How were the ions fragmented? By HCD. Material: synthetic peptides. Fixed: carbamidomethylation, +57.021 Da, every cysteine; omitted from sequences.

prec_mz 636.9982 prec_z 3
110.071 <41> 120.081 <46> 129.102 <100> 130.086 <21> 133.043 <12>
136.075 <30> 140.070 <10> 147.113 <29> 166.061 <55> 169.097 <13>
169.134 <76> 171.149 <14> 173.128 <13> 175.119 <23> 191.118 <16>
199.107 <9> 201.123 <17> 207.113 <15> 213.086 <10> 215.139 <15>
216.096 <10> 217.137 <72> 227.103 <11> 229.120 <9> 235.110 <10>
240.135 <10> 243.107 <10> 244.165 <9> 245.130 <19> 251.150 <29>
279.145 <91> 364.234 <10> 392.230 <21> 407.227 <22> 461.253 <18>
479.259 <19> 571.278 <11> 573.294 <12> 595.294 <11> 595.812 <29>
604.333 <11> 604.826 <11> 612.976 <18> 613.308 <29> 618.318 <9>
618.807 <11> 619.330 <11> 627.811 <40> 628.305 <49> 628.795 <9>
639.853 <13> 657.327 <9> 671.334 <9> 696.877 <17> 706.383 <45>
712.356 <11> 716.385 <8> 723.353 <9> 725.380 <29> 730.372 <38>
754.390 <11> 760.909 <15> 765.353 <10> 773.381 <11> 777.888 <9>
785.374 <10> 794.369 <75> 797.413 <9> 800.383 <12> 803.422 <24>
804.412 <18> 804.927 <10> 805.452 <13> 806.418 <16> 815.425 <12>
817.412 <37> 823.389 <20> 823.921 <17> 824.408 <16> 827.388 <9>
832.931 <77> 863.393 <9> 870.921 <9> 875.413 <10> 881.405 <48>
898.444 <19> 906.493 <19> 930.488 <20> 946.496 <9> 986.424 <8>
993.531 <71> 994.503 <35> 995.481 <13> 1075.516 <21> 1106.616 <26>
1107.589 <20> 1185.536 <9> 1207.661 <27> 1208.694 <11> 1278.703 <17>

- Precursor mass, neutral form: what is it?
  1907.973 Da, i.e. (m/z − 1.00728) × 3.

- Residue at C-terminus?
  That is lysine (K).

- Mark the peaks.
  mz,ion
147.113,y1 +K
706.383,y6
805.452,y7 +V
906.493,y8 +T
993.531,y9 +S
1106.616,y10 +I
1207.661,y11 +T
604.333,y11^2
1278.703,y12 +A
639.853,y12^2
696.877,y13^2 +N
725.380,y14^2 +G
760.909,y15^2 +A
804.412,y16^2 +S
832.931,y17^2 +G
898.444,y18^2 +M
245.130,b2 +LM
129.102,y1-H2O
130.086,y1-NH3
595.812,y11-NH3^2
716.385,y14-H2O^2
823.921,y17-H2O^2
824.408,y17-NH3^2
785.374,b9-H2O
217.137,a2
216.096,internal GSA
243.107,internal AGN

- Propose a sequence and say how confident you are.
  LMGSAGNATISTVSSTQRK (99%)

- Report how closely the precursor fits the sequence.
  The calculated value is m/z 636.9984, and the resulting error is -0.4 ppm.

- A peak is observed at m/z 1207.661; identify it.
  The ion at m/z 1207.661 is y11, corresponding to the last 11 residues (TISTVSSTQRK), charge 1+.

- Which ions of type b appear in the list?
  b2.

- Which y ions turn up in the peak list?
  y1, y6, y7, y8, y9, y10, y11, y12, y13, y14, y15, y16, y17 and y18.